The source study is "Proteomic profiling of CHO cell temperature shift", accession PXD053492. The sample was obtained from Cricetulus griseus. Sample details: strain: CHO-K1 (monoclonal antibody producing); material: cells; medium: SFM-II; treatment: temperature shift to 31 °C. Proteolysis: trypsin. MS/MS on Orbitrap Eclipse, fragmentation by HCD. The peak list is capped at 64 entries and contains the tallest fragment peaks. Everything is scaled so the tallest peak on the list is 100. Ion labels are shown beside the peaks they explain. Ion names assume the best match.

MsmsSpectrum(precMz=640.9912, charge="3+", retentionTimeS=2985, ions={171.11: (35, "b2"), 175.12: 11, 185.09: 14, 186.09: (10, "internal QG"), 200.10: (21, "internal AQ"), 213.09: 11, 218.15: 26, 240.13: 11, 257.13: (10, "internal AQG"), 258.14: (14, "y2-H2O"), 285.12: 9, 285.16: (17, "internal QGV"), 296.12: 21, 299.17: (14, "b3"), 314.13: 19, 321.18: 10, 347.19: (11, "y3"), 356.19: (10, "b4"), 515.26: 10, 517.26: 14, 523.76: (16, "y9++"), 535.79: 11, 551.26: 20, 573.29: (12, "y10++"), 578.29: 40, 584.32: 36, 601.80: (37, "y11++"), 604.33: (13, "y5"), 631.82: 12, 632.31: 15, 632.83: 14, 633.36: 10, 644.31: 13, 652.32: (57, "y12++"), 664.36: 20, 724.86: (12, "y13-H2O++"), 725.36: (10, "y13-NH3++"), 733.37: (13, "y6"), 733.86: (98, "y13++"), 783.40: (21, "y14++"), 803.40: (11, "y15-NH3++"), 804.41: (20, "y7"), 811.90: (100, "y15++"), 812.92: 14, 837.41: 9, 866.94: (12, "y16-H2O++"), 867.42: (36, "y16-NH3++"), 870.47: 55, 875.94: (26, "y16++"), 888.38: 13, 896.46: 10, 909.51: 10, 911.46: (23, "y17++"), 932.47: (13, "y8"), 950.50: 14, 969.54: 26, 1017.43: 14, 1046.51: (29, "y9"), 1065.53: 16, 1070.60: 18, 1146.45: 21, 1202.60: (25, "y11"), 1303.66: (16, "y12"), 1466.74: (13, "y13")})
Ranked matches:
- VAQGVYTGVNQAEKEAEK [99%]
Modified residues: none
Molecular formula: C82H133N23O30
Error: -3.7 ppm
Matched intensity: 57%
Bond coverage: 14 of 17
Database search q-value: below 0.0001
Precursor neutral mass: 1919.952 Da
Probable co-eluting peptide: DPTVSSHLIDAK/2 at m/z 641.83, with b2 213.09, y2 218.15, b3 314.13, b8 837.41, y8 870.47, y9 969.54